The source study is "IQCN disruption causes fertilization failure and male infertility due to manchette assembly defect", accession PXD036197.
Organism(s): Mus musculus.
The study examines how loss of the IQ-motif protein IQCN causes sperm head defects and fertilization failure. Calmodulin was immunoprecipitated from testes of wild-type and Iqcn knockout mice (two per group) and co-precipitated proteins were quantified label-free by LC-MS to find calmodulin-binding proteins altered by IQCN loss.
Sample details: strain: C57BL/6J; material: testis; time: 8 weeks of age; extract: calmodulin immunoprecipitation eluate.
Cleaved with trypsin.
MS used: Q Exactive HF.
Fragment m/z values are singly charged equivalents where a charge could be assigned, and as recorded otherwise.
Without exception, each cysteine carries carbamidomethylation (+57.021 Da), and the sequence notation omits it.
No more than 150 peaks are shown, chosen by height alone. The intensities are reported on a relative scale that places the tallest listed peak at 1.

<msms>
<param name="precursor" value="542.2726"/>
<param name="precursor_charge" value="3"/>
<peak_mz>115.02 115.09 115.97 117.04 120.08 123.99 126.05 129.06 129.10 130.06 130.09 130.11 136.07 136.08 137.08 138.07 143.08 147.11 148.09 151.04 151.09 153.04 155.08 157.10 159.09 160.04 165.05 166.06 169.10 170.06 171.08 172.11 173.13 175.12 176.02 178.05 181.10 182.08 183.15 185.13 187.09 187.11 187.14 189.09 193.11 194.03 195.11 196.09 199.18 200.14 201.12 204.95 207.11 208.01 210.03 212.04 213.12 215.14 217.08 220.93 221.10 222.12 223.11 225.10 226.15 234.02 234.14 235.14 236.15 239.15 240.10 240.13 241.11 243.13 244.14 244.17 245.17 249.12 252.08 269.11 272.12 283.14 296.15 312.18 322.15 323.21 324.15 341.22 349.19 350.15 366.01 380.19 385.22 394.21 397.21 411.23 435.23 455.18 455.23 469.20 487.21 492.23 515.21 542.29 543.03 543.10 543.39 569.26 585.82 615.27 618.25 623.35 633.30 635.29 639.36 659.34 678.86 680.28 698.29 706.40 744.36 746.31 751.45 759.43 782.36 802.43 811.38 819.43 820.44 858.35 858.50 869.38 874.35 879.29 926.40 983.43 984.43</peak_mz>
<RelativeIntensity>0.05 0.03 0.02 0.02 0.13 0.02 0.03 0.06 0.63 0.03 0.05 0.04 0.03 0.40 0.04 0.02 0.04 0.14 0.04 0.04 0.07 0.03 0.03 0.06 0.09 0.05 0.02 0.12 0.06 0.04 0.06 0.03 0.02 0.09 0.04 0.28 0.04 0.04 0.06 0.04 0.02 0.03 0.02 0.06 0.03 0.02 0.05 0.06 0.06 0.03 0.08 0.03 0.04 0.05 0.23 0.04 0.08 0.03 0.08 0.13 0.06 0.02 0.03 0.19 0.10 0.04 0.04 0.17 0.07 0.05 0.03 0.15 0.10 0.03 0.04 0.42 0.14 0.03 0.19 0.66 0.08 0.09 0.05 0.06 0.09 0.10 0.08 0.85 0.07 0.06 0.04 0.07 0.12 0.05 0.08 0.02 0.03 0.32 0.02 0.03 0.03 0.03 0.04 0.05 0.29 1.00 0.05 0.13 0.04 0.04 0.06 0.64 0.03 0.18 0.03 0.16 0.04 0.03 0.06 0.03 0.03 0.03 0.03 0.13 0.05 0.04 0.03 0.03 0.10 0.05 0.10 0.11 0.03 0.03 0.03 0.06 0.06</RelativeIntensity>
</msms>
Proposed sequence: MHWYQQKPGQPPK [99%]
Elemental formula: C75H109N21O18S | Theoretical neutral mass: 1623.7980 Da | Mass error: -1.3 ppm | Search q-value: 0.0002 | Measured neutral mass: 1623.796 Da | Peptide ends: one end was not made by the enzyme | Order taken from the database: M1-H2, P8-G9
Matched peaks:
147.11	y1
244.17	y2
341.22	y3
235.14	y4++
623.35	y6
312.18	y6++
751.45	y7
585.82	y10++
678.86	y11++
269.11	b2
455.18	b3
618.25	b4
746.31	b5
874.35	b6
129.10	y1-H2O
130.09	y1-NH3
226.15	y2-H2O
323.21	y3-H2O
126.05	b2-H2O++
241.11	a2
283.14	int. PGQ
380.19	int. PGQP
385.22	int. QQK
487.21	int. HWY
615.27	int. HWYQ
136.08	immonium Y
159.09	immonium W
130.11	y1-H2O 13C
137.08	immonium Y 13C
245.17	y2 13C